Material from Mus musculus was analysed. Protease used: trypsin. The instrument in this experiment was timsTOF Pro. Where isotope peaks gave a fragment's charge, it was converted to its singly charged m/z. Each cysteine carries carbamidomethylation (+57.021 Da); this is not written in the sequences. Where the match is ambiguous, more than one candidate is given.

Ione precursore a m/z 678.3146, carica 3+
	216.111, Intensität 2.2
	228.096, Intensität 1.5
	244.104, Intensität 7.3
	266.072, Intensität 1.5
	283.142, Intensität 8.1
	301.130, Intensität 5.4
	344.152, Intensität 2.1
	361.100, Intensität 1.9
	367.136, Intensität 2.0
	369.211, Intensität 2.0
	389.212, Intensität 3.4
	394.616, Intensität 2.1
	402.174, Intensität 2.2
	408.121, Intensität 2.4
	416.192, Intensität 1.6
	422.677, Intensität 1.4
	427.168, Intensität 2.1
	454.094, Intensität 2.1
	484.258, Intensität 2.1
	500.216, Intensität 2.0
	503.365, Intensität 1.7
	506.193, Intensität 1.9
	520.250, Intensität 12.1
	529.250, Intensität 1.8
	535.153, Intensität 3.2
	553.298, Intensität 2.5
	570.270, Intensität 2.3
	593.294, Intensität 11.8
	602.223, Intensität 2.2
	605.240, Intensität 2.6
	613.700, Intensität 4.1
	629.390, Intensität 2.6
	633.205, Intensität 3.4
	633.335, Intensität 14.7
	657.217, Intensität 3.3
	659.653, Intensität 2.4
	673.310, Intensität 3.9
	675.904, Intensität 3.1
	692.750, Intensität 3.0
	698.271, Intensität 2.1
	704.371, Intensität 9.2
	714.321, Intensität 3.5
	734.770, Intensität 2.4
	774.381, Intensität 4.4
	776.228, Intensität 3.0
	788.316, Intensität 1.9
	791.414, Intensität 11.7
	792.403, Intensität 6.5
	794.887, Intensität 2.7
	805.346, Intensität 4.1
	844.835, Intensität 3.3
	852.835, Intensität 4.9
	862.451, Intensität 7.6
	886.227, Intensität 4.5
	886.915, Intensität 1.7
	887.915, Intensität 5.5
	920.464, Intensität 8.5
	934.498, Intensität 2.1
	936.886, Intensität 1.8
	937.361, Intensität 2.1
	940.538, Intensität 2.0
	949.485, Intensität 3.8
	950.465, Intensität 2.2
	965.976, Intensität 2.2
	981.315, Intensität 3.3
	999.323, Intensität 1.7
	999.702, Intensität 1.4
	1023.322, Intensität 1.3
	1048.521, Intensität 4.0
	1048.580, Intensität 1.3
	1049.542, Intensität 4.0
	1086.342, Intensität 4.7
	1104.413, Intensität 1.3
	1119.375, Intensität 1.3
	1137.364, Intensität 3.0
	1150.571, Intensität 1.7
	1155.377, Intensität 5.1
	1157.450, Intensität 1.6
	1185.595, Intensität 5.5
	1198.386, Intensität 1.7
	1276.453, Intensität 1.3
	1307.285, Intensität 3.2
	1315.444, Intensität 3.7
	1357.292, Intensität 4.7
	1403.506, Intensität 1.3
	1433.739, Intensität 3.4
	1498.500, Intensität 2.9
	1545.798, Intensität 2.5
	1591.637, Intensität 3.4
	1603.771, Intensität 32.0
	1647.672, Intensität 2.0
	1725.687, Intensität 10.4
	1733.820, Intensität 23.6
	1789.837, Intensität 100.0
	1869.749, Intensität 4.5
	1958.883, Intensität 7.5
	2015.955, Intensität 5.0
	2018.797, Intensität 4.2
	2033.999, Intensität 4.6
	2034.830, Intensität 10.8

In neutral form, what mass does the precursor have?
With 1.00728 as the proton mass, (m/z − 1.00728) × 3 = 2031.922 Da.

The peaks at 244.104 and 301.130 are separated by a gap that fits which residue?
gap=57.026; residue=glycine (G); residue mass=57.021

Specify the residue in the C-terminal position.
R, arginine.

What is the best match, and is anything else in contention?
GWGEGDFVHQCMEVLLR
Posterior probability: 99%

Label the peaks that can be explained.
216.11 -> a2; 244.10 -> b2; 301.13 -> b3; 593.29 -> y9(2+); 602.22 -> b6; 629.39 -> y5; 886.92 -> y15-NH3(2+); 920.46 -> y7; 1048.52 -> y8; 1185.60 -> y9; 1603.77 -> y13; 1789.84 -> y15; 1958.88 -> y16-NH3